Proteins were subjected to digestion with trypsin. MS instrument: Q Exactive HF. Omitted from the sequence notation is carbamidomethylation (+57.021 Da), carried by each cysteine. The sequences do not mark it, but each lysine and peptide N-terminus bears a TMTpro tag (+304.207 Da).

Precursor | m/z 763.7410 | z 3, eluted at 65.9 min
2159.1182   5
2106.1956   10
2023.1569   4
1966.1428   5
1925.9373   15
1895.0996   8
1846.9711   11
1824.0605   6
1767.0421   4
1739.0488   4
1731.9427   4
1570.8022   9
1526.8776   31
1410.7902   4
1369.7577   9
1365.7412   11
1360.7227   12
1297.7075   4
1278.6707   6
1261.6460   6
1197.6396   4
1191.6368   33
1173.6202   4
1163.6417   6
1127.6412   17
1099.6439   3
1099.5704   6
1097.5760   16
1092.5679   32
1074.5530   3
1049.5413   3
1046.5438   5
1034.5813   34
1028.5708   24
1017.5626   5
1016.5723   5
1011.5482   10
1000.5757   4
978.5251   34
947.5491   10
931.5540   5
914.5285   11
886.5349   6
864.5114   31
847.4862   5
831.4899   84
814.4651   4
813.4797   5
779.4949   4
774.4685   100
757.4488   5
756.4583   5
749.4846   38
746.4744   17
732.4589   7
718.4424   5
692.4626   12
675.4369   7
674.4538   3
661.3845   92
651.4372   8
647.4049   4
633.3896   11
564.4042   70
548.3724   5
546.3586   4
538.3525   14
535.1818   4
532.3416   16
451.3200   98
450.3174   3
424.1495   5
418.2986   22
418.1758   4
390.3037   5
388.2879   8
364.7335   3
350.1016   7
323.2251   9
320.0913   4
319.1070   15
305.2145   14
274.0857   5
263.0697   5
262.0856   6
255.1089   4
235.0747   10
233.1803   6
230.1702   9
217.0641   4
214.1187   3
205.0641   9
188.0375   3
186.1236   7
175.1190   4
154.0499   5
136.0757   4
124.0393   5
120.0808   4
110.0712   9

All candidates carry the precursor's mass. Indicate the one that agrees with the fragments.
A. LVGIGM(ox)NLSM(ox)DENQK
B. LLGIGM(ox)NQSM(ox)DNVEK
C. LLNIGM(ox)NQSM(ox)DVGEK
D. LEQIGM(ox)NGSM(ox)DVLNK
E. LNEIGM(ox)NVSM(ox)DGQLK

Selected: E, LNEIGM(ox)NVSM(ox)DGQLK. Matching b and y ions: 2 for A, 2 for B, 2 for C, 2 for D and 16 for E.

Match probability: 0.99
Ion assignments:
ion	m/z
NV-CO internal	186.1236
GM(ox) internal	205.0641
NV internal	214.1187
SM(ox)-H2O internal	217.0641
SM(ox) internal	235.0747
M(ox)N internal	262.0856
M(ox)D internal	263.0697
whole tag	305.2145
GM(ox)N internal	319.1070
M(ox)DG internal	320.0913
SM(ox)D internal	350.1016
a1+	390.3037
GM(ox)NV internal	418.1758
b1+	418.2986
y1+	451.3200
b2+	532.3416
y2+	564.4042
a3+	633.3896
b3+	661.3845
y3-H2O+	674.4538
y3-NH3+	675.4369
y3+	692.4626
y4-NH3+	732.4589
a4+	746.4744
y4+	749.4846
b4-H2O+	756.4583
b4-NH3+	757.4488
b4+	774.4685
b5-H2O+	813.4797
b5-NH3+	814.4651
b5+	831.4899
y5-NH3+	847.4862
y5+	864.5114
b6-CH4SO+	914.5285
y6-CH4SO+	947.5491
b6+	978.5251
y6+	1011.5482
b7-CH4SO+	1028.5708
y7-CH4SO+	1034.5813
b7-H2O+	1074.5530
b7+	1092.5679
b8-CH4SO+	1127.6412
a8+	1163.6417
b8-H2O+	1173.6202
b8+	1191.6368
y8+	1197.6396
b9-NH3+	1261.6460
b9+	1278.6707